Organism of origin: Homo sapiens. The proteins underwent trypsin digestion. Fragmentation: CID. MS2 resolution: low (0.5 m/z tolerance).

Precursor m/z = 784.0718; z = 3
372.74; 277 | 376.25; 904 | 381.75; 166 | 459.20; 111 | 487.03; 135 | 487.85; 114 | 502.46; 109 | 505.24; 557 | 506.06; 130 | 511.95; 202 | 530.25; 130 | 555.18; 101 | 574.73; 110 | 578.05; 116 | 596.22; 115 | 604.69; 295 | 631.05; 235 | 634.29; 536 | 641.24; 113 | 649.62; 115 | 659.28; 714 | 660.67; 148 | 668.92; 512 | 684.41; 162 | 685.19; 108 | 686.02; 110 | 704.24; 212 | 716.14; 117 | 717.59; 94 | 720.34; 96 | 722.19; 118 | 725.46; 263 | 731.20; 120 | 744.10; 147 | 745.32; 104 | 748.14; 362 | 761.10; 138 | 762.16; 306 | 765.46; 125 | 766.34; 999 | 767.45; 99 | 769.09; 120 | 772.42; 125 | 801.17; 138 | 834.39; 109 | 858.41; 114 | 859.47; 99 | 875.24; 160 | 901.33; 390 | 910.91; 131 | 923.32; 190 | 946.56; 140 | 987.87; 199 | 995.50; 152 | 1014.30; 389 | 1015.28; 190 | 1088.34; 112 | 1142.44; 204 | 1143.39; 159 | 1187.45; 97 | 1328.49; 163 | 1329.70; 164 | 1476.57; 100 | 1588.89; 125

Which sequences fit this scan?
DTELAEELLQWFLQEEK[+229.1629] (confidence 0.99)

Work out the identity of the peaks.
[(376.25, "y1"), (505.24, "y2"), (634.29, "y3"), (762.16, "y4"), (381.75, "y4(2+)"), (875.24, "y5"), (604.69, "y7(2+)"), (668.92, "y8(2+)"), (725.46, "y9(2+)"), (910.91, "y12(2+)"), (946.56, "y13(2+)"), (459.20, "b4"), (530.25, "b5"), (659.28, "b6"), (901.33, "b8"), (1014.30, "b9"), (1142.44, "b10"), (1328.49, "b11"), (1588.89, "b13"), (923.32, "b15(2+)"), (987.87, "b16(2+)"), (858.41, "y5-17"), (641.24, "b6-18"), (511.95, "y6(2+) or b5-18"), (506.06, "y2 M+1"), (1015.28, "b9 M+1"), (1143.39, "b10 M+1")]

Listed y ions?
y1, y2, y3, y4, y5, y7, y8, y9, y12 and y13.

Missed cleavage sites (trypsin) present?
Zero missed sites.

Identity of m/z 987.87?
Assignment for m/z 987.87: b16(2+), i.e. the first 16 residues (DTELAEELLQWFLQEE), charge 2+.